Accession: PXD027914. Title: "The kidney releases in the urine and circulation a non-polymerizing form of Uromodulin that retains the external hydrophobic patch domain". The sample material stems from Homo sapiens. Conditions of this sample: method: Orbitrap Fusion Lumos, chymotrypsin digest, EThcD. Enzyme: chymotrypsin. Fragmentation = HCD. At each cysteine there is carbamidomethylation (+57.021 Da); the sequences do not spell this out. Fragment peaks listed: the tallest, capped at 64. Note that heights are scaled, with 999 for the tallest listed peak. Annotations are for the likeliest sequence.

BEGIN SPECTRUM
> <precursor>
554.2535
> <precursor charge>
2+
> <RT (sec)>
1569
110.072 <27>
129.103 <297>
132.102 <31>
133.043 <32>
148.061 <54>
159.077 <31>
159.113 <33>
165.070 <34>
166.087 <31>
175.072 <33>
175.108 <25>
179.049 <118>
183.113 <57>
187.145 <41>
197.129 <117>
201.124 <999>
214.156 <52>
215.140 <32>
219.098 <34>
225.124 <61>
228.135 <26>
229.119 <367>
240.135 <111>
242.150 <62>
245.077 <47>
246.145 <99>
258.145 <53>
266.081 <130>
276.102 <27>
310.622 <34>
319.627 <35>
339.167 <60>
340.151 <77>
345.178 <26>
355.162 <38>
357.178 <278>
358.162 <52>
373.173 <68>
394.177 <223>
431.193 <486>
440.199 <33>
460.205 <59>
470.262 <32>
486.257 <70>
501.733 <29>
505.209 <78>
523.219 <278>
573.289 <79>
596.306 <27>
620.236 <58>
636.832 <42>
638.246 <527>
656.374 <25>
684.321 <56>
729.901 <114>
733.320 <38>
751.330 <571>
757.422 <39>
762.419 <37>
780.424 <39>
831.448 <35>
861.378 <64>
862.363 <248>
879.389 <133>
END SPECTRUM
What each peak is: y(1) +C = 179.049 | y(2) +S = 266.081 | y(3) +K = 394.177 | y(4) +E = 523.219 | y(5) +D = 638.246 | y(5)++ = 319.627 | y(6) +L = 751.330 | y(7) +Q = 879.389 | y(7)++ = 440.199 | b(2) +DL = 229.119 | b(3) +Q = 357.178 | b(4) +L = 470.262 | y(4)-H2O = 505.209 | y(5)-H2O = 620.236 | y(5)-H2O++ = 310.622 | y(6)-H2O = 733.320 | y(7)-H2O = 861.378 | y(7)-NH3 = 862.363 | y(7)-H2O++ = 431.193 | b(3)-H2O = 339.167 | b(3)-NH3 = 340.151 | a(2) = 201.124 | internal LQ-CO = 214.156 | internal EK-H2O = 240.135 | internal LQ = 242.150 | internal DE = 245.077 | internal EK = 258.145 | internal EKS = 345.178 | internal DEK-H2O = 355.162 | internal LDE = 358.162 | internal DEK = 373.173 | internal DEKS = 460.205 | internal LDEK = 486.257 | imm(C(cam)) = 133.043
Possible identities:
1. DLQLDEKSC (confidence 0.99)
PTMs: only the fixed ones; Formula: C44H74N12O19S; Protein's organism: Homo sapiens; Measured neutral mass: 1106.492 Da; Order not shown by the fragments: D1-L2